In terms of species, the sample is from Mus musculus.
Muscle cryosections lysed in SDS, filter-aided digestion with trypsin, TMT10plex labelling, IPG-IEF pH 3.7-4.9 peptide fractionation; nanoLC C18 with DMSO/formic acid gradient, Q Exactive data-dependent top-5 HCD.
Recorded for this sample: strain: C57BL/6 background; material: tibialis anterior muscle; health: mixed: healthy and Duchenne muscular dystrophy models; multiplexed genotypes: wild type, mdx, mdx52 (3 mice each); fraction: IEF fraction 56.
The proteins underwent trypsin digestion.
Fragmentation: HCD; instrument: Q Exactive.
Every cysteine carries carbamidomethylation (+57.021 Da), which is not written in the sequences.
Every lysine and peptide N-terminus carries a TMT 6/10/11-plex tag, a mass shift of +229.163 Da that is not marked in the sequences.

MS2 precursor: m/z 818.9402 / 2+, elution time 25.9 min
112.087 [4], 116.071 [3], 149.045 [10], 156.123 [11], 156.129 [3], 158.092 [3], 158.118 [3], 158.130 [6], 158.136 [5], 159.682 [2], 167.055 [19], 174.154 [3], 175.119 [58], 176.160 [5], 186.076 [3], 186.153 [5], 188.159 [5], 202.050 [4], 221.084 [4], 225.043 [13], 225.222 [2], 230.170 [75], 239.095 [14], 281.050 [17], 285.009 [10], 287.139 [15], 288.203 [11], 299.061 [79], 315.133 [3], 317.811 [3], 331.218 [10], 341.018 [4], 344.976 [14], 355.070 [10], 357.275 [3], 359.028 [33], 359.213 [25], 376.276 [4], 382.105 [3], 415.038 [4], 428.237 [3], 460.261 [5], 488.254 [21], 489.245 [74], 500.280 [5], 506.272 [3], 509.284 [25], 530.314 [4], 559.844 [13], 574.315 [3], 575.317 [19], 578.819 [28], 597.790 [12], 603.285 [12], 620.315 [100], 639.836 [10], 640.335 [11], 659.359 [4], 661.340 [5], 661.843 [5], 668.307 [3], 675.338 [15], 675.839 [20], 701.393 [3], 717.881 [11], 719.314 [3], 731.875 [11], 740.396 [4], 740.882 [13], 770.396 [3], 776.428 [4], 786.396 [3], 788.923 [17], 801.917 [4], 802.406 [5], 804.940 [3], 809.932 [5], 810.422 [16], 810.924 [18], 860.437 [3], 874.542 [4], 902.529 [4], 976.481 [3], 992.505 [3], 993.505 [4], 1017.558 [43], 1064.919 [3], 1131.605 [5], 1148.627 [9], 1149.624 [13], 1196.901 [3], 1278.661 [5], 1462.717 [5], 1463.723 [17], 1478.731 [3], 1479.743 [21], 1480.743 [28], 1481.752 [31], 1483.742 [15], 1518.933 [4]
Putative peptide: EEGKDNW[Dioxidation]IR 0.90
Modified residues: dioxidation on W7; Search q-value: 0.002; Order not fixed by the main ion series: G3-K4
Ion assignments:
- y1, 175.119
- y2, 288.203
- y3, 506.272
- y4, 620.315
- y7, 1149.624
- y7++, 575.317
- y8, 1278.661
- y8++, 639.836
- b1, 359.213
- b2, 488.254
- b4, 902.529
- b5, 1017.558
- b5++, 509.284
- b6, 1131.605
- b7++, 675.338
- b8++, 731.875
- y1-NH3, 158.092
- y3-NH3, 489.245
- y4-NH3, 603.285
- b5-H2O++, 500.280
- a1, 331.218
- a2, 460.261
- a4, 874.542
- p-H2O++, 809.932
- p-NH3++, 810.422
- int. GKD, 530.314
- int. EGKD, 659.359
- immonium R-NH3, 112.087
- whole tag, 230.170
- y8++ isotope, 640.335
- b7++ isotope, 675.839
- p-NH3++ isotope, 810.924